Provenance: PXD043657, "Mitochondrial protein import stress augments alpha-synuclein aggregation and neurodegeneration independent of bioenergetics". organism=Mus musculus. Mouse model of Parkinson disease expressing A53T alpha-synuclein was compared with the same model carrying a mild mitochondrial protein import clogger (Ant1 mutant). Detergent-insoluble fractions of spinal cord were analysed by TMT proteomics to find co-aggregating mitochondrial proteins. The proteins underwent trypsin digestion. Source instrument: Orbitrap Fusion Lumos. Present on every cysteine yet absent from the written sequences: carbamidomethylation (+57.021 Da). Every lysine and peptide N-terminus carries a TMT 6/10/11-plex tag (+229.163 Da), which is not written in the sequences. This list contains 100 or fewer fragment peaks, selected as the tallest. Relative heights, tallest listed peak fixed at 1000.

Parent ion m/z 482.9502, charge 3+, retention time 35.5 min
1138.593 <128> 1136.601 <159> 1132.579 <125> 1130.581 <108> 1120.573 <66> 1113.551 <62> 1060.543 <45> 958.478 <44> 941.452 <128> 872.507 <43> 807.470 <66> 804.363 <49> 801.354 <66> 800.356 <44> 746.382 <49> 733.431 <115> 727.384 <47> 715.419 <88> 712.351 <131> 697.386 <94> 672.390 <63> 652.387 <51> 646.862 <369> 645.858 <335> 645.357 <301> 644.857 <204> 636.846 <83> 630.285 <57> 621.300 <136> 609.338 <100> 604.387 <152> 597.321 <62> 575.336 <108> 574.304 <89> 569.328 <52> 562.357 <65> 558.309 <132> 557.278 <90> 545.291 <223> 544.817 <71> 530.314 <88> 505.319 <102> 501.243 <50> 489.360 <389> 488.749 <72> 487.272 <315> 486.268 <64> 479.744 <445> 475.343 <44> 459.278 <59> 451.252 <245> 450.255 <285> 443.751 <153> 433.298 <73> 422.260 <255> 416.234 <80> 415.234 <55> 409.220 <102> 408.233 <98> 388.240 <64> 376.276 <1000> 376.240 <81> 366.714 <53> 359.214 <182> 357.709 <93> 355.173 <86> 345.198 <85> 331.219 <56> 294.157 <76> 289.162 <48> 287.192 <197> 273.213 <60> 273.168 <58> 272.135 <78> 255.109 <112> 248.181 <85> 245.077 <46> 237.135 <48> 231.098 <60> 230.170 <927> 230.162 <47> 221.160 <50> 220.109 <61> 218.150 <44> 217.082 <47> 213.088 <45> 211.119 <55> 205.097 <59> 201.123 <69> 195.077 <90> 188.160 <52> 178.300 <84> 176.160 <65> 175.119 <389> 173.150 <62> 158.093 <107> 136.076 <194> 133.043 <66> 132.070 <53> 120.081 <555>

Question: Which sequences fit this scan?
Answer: {"EQAREDLK": "very strong, 99%"}

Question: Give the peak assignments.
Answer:
| m/z | ion |
|---|---|
| 230.170 | tag ion |
| 331.219 | a1 |
| 357.709 | b4++ |
| 359.214 | b1 |
| 376.276 | y1 |
| 459.278 | a2 |
| 479.744 | b6++ |
| 487.272 | b2 |
| 489.360 | y2 |
| 530.314 | a3 |
| 544.817 | y7++ |
| 558.309 | b3 |
| 604.387 | y3 |
| 697.386 | b4-NH3 |
| 715.419 | y4-H2O |
| 733.431 | y4 |
| 872.507 | y5-NH3 |
| 941.452 | b6-NH3 |
| 958.478 | b6 |

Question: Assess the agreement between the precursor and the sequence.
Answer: Against the calculated m/z of 482.9487, the error is +3.0 ppm.

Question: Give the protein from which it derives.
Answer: Kinesin heavy chain isoform 5C (Kif5c, P28738), residues 777 to 784; the same sequence is also encoded elsewhere (other genes: 2).

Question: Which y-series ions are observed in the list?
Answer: y1, y2, y3, y4 and y7.

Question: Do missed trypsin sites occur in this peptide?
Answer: It contains 1, located after R4.